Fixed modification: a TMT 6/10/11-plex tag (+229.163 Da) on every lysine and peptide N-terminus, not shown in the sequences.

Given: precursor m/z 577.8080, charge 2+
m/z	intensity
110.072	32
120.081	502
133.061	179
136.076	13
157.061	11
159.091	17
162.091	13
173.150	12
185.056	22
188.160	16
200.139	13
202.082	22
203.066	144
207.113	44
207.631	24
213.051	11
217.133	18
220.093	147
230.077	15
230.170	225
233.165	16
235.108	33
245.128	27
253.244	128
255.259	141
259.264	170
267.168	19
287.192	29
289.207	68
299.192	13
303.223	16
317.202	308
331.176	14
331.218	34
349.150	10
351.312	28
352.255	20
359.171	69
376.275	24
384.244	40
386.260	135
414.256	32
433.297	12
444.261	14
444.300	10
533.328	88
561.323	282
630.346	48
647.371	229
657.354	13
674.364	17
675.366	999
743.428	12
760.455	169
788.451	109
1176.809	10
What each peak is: 133.061 -> y1 | 220.093 -> y2 | 317.202 -> b1 | 414.256 -> b2 | 561.323 -> b3 | 675.366 -> b4 | 788.451 -> b5 | 202.082 -> y2-H2O | 203.066 -> y2-NH3 | 349.150 -> y3-H2O | 657.354 -> b4-H2O | 289.207 -> a1 | 386.260 -> a2 | 533.328 -> a3 | 647.371 -> a4 | 760.455 -> a5 | 207.113 -> int FS-CO | 217.133 -> int PF-CO | 235.108 -> int FS | 245.128 -> int PF | 359.171 -> int PFN | 120.081 -> immonium F | 230.170 -> cleaved tag
Best match: SPFNIFSN
ID confidence: 99%
PTMs: only the fixed ones
Formula: C51[13C]4H80N11[15N]O15
Calculated monoisotopic mass: 1153.5971 Da
Matched intensity: 79%
Cleavages seen: 7 of 7
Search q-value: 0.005
Protein match: p54 protein (p54, O49927)
Residues: 289-296
Protein's organism: Pisum sativum
Precursor neutral mass: 1153.601 Da
Stretches of unproven order: none

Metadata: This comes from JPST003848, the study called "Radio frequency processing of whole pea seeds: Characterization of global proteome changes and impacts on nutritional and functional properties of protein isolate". The sample is from Lathyrus oleraceus subsp. oleraceus. Sample details: material: seed protein isolate. Cleaved with trypsin. The mass spectrometer was Q Exactive.